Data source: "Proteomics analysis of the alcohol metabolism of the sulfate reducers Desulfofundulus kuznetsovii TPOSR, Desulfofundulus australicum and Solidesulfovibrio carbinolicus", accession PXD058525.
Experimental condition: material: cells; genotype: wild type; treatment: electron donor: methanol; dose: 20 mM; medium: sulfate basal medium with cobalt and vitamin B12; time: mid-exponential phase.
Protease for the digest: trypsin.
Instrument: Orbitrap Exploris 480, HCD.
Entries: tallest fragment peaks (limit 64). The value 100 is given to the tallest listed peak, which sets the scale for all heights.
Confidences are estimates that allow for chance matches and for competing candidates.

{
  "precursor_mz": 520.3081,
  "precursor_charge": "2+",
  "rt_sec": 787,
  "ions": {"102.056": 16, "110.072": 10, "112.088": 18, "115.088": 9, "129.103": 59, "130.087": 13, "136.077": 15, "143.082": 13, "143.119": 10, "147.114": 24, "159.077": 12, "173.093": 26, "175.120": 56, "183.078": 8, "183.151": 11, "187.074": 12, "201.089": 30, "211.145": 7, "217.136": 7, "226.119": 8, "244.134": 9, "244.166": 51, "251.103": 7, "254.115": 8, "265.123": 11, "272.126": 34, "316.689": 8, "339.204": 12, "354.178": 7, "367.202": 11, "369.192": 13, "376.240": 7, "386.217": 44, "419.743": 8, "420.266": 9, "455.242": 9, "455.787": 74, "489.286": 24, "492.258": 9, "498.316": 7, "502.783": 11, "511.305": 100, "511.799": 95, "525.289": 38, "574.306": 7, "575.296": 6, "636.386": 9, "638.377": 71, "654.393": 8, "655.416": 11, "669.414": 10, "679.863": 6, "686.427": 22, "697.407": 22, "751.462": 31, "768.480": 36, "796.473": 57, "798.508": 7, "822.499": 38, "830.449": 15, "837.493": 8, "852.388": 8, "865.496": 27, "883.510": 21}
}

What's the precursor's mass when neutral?
Result 1038.602 Da; calc: (m/z − 1.00728) × 2.

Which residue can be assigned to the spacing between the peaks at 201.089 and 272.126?
Subtraction gives 71.037, which matches the residue mass of alanine (A) (71.037).

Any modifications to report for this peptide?
No, nothing to report.

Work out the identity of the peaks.
y1 +R (175.12), y3 +PN (386.22), y6 +LLR (768.48), y7(2+) +A (420.27), y8(2+) +A (455.79), b2 +EA (201.09), b3 +A (272.13), b6 +LLR (654.39), b8 +PN (865.50), y3-NH3 (369.19), y4-NH3 (525.29), y5-NH3 (638.38), y6-NH3 (751.46), y6-NH3(2+) (376.24), y7-NH3 (822.50), b2-H2O (183.08), b3-H2O (254.12), b4-H2O (367.20), b6-H2O (636.39), a1 (102.06), a2 (173.09), a3 (244.13), a8 (837.49), precursor-H2O(2+) (511.31), precursor-NH3(2+) (511.80), int. AA-CO (115.09), int. AA (143.08), imm. R-NH3 (112.09)

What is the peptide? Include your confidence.
EAALLRPNR
Confidence in the match: 99%
Close rivals: none

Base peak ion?
m/z 511.305 is precursor-H2O(2+): the whole peptide after loss of water.

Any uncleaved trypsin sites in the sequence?
No missed sites.

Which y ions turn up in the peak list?
y1, y3, y6, y7 and y8.